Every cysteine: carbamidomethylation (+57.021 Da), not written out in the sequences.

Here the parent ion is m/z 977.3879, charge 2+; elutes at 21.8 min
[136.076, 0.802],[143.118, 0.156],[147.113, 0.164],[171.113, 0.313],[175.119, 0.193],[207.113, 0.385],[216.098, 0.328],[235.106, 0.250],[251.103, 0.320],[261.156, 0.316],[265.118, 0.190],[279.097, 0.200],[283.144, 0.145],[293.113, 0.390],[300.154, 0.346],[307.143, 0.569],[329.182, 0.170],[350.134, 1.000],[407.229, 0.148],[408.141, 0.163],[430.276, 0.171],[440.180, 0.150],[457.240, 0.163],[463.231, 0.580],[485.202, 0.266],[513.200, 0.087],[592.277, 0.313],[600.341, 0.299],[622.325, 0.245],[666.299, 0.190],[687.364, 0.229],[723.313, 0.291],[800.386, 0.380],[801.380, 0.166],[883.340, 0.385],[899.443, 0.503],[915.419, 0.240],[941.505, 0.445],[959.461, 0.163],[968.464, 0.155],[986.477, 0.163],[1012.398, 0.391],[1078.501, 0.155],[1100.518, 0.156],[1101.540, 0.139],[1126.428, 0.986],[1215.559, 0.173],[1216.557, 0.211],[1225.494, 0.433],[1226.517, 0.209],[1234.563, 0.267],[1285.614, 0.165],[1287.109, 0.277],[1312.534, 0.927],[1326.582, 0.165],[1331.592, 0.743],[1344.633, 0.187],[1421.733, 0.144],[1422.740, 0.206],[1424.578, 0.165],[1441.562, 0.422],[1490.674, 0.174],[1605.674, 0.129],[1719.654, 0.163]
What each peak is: y1 = 147.113, y2 = 307.143, y4 = 463.231, y5 = 592.277, y6 = 723.313, y7 = 883.340, y8 = 1012.398, y9 = 1126.428, y10 = 1225.494, y11 = 1312.534, y12 = 1441.562, y14 = 1719.654, b2 = 235.106, b3 = 350.134, b4 = 513.200, a2 = 207.113, a4 = 485.202, internal DY-CO = 251.103, internal YE-CO = 265.118, internal DY = 279.097, internal YE = 293.113, internal DYE = 408.141, imm Y = 136.076
Match: YADYESVNECMEGVCK (very high, 99%)
Modified residues: only the fixed ones | Theoretical neutral mass: 1952.7591 Da | Mass error: +1.1 ppm | Intensity explained: 51% | Cleavages seen: 13 of 15 | Protein match: Enhancer of rudimentary homolog (ERH, P84090) | Order not shown by the fragments: Y1-A2, G13-V14

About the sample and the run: organism=Homo sapiens. Recorded for this sample: run type: fraction series; strain: Hep3B; material: cells; health: hepatocellular carcinoma; method: Q Exactive, data-dependent LC-MS/MS; fraction: fraction 22. Ions fragmented via HCD.